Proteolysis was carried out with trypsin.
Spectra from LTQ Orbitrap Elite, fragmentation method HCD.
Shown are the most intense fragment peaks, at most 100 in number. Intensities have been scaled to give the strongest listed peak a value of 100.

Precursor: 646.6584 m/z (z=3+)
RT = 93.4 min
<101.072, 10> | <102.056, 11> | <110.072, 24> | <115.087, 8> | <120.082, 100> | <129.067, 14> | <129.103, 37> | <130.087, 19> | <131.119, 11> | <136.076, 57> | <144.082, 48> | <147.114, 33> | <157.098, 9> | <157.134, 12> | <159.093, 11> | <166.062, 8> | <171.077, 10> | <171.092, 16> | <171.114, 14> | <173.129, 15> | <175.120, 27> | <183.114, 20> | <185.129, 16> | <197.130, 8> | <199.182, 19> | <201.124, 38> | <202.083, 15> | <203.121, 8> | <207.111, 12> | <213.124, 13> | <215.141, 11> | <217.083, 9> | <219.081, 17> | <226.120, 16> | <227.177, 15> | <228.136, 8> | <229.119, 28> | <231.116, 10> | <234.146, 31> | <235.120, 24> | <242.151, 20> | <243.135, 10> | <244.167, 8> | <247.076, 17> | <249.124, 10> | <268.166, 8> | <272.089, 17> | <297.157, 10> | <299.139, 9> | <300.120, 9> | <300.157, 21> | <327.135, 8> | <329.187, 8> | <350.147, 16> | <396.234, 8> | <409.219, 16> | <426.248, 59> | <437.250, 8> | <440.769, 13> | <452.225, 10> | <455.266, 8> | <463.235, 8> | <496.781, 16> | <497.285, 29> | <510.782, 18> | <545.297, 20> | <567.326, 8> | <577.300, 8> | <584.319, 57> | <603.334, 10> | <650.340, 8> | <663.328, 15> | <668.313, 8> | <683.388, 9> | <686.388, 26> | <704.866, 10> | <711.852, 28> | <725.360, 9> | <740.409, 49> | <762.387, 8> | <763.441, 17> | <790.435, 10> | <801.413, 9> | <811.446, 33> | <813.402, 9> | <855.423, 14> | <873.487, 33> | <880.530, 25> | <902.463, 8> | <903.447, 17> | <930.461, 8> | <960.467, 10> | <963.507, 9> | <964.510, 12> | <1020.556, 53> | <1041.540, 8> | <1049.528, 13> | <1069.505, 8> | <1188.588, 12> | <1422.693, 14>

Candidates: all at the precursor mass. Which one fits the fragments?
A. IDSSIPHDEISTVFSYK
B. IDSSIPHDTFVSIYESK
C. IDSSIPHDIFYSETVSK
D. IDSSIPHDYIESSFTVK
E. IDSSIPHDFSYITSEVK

Selected: C, IDSSIPHDIFYSETVSK.

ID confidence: 0.99
Peak labels: 147.114 -> y1+; 234.146 -> y2+; 650.340 -> y6+; 813.402 -> y7+; 960.467 -> y8+; 1188.588 -> y10+; 663.328 -> y11++; 1422.693 -> y12+; 711.852 -> y12++; 855.423 -> y15++; 229.119 -> b2+; 129.103 -> y1-H2O+; 130.087 -> y1-NH3+; 545.297 -> y5-H2O+; 201.124 -> a2+; 350.147 -> int PHD; 463.235 -> int IPHD; 102.056 -> immonium E; 110.072 -> immonium H; 120.082 -> immonium F; 136.076 -> immonium Y